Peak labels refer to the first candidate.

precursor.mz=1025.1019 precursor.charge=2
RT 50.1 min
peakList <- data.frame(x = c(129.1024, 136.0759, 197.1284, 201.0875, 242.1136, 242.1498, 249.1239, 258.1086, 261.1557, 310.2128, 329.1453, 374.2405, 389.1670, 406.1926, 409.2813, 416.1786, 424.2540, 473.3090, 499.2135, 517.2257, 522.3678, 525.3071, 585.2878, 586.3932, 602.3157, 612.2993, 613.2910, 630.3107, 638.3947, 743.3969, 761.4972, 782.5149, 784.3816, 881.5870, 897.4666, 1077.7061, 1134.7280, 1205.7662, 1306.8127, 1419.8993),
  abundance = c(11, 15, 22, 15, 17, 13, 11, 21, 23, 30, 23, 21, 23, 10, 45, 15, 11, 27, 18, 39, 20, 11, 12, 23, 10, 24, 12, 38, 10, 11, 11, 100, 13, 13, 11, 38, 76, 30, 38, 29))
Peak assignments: 261.16 = y2, 374.24 = y3, 473.31 = y4, 586.39 = y5, 782.51 = y7, 881.59 = y8, 1077.71 = y10, 1134.73 = y11, 1205.77 = y12, 1306.81 = y13, 1419.90 = y14, 389.17 = b4, 517.23 = b5, 630.31 = b6, 743.40 = b7, 129.10 = y1-H2O, 242.11 = b3-H2O, 499.21 = b5-H2O, 612.30 = b6-H2O, 897.47 = b9-H2O, 602.32 = a6, 197.13 = internal PV, 201.09 = internal AE, 242.15 = internal QI, 258.11 = internal EQ, 310.21 = internal PVI, 329.15 = internal AEQ, 409.28 = internal VPVI, 416.18 = internal SAEQ, 522.37 = internal PVIVI
Candidates:
  TSAEQILTAGPVVPVIVINK - secure
Mods: none
Elemental formula: C93H161N23O28
Theoretical neutral mass: 2048.1881 Da
Precursor error: +0.5 ppm
Explained intensity: 88%
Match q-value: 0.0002
Precursor neutral mass: 2048.189 Da
Order not fixed by the main ion series: T1-E4, P11-V12, P14-V15, N19-K20

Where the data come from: Enzyme: trypsin. Tandem mass spectra were obtained on Q Exactive.